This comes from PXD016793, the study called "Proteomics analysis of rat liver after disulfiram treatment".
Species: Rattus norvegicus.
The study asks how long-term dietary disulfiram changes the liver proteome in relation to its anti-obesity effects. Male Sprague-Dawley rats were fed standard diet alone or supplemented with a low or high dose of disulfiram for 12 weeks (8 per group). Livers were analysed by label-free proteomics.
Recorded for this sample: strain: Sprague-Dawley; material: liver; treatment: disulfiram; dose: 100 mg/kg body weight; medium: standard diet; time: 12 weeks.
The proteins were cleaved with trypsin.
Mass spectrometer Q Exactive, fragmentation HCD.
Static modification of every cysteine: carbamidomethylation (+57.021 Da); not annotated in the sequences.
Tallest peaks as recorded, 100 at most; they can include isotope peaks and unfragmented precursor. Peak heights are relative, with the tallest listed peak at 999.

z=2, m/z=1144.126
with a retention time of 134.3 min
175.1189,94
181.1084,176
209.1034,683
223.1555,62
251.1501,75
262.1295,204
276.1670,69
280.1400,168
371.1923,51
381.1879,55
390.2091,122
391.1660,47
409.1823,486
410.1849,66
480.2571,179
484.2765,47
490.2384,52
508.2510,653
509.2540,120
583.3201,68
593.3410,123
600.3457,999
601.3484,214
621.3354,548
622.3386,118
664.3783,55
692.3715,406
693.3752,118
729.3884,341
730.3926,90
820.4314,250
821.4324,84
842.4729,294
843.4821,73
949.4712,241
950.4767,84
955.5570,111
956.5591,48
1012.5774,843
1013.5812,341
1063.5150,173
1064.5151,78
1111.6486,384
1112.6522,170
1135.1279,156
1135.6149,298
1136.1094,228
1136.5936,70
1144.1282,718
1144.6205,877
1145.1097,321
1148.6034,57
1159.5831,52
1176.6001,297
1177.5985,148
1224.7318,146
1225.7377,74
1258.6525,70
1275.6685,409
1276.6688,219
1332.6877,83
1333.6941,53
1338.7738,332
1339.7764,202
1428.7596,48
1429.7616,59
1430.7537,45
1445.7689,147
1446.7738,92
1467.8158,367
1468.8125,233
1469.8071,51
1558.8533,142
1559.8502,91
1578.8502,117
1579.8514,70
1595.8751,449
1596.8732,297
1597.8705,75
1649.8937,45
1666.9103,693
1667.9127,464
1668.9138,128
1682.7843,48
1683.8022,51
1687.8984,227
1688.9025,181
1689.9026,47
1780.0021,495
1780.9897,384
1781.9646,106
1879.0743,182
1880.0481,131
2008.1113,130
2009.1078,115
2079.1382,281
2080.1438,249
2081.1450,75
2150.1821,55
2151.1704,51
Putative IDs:
  HAAEVLAQENLVGLLEPINTR	99%
Monoisotopic mass: 2286.2332 Da | Matched intensity: 94% | Bond coverage: 19 of 20 | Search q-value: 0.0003 | Order not shown by the fragments: P17-I18
Ions assigned:
m/z 175.1189: y1
m/z 276.1670: y2
m/z 390.2091: y3
m/z 600.3457: y5
m/z 729.3884: y6
m/z 842.4729: y7
m/z 955.5570: y8
m/z 1012.5774: y9
m/z 1111.6486: y10
m/z 1224.7318: y11
m/z 1338.7738: y12
m/z 1467.8158: y13
m/z 1595.8751: y14
m/z 1666.9103: y15
m/z 1780.0021: y16
m/z 1879.0743: y17
m/z 2008.1113: y18
m/z 2079.1382: y19
m/z 2150.1821: y20
m/z 209.1034: b2
m/z 280.1400: b3
m/z 409.1823: b4
m/z 508.2510: b5
m/z 621.3354: b6
m/z 692.3715: b7
m/z 820.4314: b8
m/z 949.4712: b9
m/z 1063.5150: b10
m/z 1176.6001: b11
m/z 1275.6685: b12
m/z 1332.6877: b13
m/z 1445.7689: b14
m/z 1558.8533: b15
m/z 1687.8984: b16
m/z 583.3201: y5-NH3
m/z 1578.8502: y14-NH3
m/z 1649.8937: y15-NH3
m/z 262.1295: b3-H2O
m/z 490.2384: b5-H2O
m/z 1159.5831: b11-NH3
m/z 1258.6525: b12-NH3
m/z 1428.7596: b14-NH3
m/z 181.1084: a2
m/z 381.1879: a4
m/z 480.2571: a5
m/z 593.3410: a6
m/z 664.3783: a7
m/z 1148.6034: a11
m/z 1135.1279: precursor-H2O++
m/z 1135.6149: precursor-NH3++
m/z 1144.1282: precursor++
m/z 371.1923: internal AAEV
m/z 410.1849: b4 iso1
m/z 509.2540: b5 iso1
m/z 601.3484: y5 iso1
m/z 622.3386: b6 iso1
m/z 693.3752: b7 iso1
m/z 730.3926: y6 iso1
m/z 821.4324: b8 iso1
m/z 843.4821: y7 iso1
m/z 950.4767: b9 iso1
m/z 956.5591: y8 iso1
m/z 1013.5812: y9 iso1
m/z 1064.5151: b10 iso1
m/z 1112.6522: y10 iso1
m/z 1136.1094: precursor-NH3++ iso1
m/z 1144.6205: precursor++ iso1
m/z 1177.5985: b11 iso1
m/z 1225.7377: y11 iso1
m/z 1276.6688: b12 iso1
m/z 1333.6941: b13 iso1
m/z 1339.7764: y12 iso1
m/z 1429.7616: b14-NH3 iso1
m/z 1430.7537: b14-NH3 iso2
m/z 1446.7738: b14 iso1
m/z 1468.8125: y13 iso1
m/z 1469.8071: y13 iso2
m/z 1559.8502: b15 iso1
m/z 1579.8514: y14-NH3 iso1
m/z 1596.8732: y14 iso1
m/z 1597.8705: y14 iso2
m/z 1667.9127: y15 iso1
m/z 1668.9138: y15 iso2
m/z 1688.9025: b16 iso1
m/z 1689.9026: b16 iso2
m/z 2009.1078: y18 iso1
m/z 2080.1438: y19 iso1
m/z 2081.1450: y19 iso2
m/z 2151.1704: y20 iso1